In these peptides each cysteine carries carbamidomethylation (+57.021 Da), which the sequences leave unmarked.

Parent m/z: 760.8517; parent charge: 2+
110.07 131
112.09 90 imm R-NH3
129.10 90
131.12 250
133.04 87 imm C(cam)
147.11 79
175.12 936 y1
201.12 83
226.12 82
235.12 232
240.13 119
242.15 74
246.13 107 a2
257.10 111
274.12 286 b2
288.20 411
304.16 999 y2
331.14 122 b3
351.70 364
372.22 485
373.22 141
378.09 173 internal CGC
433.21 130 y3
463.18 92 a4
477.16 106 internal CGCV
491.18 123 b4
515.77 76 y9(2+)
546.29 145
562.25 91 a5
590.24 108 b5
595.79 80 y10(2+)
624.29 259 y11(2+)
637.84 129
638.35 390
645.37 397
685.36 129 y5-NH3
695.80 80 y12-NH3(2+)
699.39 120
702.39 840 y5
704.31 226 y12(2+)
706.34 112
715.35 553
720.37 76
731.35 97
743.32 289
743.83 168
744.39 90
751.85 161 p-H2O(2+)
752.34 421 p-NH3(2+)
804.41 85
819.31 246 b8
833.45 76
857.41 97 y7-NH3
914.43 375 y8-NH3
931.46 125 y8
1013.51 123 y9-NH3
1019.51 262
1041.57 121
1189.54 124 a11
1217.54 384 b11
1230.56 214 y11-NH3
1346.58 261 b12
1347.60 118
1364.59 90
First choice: LCGCVGGDLREER (confidence 98%)
Modifications: only the fixed ones
Elemental formula: C59H101N21O22S2
Calculated mass: 1519.6871 Da
Precursor mass error: +1.1 ppm
Neutral mass: 1519.689 Da

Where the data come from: The specimen is from Homo sapiens. Conditions of this sample: material: colorectal tissue, microdissected cells (FFPE); clinical group: adenoma. Proteolysis: trypsin. Fragmentation type: HCD.